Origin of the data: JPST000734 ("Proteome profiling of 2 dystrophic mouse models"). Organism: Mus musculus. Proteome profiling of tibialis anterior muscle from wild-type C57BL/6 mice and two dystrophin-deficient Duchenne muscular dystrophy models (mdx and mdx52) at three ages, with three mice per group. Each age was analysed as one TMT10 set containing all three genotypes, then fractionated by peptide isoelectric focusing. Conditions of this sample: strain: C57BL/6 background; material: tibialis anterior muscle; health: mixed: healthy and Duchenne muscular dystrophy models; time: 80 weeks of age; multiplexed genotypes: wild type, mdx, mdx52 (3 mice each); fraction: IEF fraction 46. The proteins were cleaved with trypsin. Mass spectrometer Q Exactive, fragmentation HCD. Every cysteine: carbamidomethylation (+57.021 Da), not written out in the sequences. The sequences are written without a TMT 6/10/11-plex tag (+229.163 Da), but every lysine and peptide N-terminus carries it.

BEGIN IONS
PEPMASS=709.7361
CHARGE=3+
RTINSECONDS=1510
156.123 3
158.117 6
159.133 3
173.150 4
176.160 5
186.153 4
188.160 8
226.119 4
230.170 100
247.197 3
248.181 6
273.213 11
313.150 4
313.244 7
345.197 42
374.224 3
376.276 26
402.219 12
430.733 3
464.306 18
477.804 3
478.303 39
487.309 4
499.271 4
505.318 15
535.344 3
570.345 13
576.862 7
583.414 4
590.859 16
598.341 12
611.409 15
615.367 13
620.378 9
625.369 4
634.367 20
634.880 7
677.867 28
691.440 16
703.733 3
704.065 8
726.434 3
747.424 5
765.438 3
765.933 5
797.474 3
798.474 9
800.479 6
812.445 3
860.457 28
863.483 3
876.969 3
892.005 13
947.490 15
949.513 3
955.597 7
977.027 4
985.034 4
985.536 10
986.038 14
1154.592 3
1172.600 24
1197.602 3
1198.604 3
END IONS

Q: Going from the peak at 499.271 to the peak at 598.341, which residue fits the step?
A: The gap is 99.070, which matches valine (V), residue mass 99.068.

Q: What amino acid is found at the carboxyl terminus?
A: Lysine [K].

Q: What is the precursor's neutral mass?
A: Taking the proton mass 1.00728 off the m/z and then multiplying by 3 gives 2126.186 Da.

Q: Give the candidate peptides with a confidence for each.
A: {"DGPVKPQSPEEEK": "99%"}

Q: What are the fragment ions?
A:
- 226.119: int PQ
- 230.170: intact tag
- 313.150: int PQS
- 345.197: b1
- 374.224: a2
- 376.276: y1
- 402.219: b2
- 430.733: y5++
- 478.303: b5++
- 487.309: y2-H2O
- 499.271: b3
- 505.318: y2
- 570.345: a4
- 590.859: b7++
- 598.341: b4
- 611.409: int GPVK
- 625.369: b8-H2O++
- 634.367: y3
- 703.733: prec-H2O+++
- 704.065: prec-NH3+++
- 747.424: b10++
- 765.438: y9++
- 765.933: y9++ M+1
- 860.457: y5
- 892.005: y12++
- 947.490: y6
- 955.597: b5
- 1154.592: y8-H2O
- 1172.600: y8

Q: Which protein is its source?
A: Zinc transporter SLC39A7 (Slc39a7, Q31125), residues 305 to 317.